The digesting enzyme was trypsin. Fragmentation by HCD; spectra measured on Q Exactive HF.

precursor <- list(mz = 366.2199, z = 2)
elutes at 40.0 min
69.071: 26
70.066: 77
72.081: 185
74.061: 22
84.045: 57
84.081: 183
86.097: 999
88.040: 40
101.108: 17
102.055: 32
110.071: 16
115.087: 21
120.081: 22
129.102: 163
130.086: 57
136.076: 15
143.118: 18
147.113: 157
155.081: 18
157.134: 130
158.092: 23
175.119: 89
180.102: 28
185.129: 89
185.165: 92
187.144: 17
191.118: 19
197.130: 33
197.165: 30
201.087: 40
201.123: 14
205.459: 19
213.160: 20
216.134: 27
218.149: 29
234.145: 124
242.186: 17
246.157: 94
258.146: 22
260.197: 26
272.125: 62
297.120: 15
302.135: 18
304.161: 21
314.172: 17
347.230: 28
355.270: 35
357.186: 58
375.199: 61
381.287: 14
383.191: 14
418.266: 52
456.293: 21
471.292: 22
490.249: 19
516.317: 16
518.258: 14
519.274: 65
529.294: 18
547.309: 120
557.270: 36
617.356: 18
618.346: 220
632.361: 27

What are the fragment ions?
{"84.045": "imm E-H2O", "84.081": "imm K-NH3", "86.097": "imm L/I", "101.108": "imm K", "102.055": "imm E", "129.102": "y1-H2O", "130.086": "y1-NH3", "147.113": "y1", "157.134": "a2", "185.129": "b2", "201.087": "int AE", "201.123": "y4-NH3²⁺", "216.134": "y2-H2O", "234.145": "y2", "272.125": "int AEA", "314.172": "b3", "347.230": "y3", "418.266": "y4", "529.294": "y5-H2O", "547.309": "y5", "618.346": "y6"}

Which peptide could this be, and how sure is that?
  IAEALSK [high, 99%]

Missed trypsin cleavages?
None.

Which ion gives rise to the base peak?
The m/z 86.097 peak is imm L/I, meaning the immonium ion of leucine or isoleucine.

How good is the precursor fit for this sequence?
m/z (calc) = 366.2185; error = +3.7 ppm.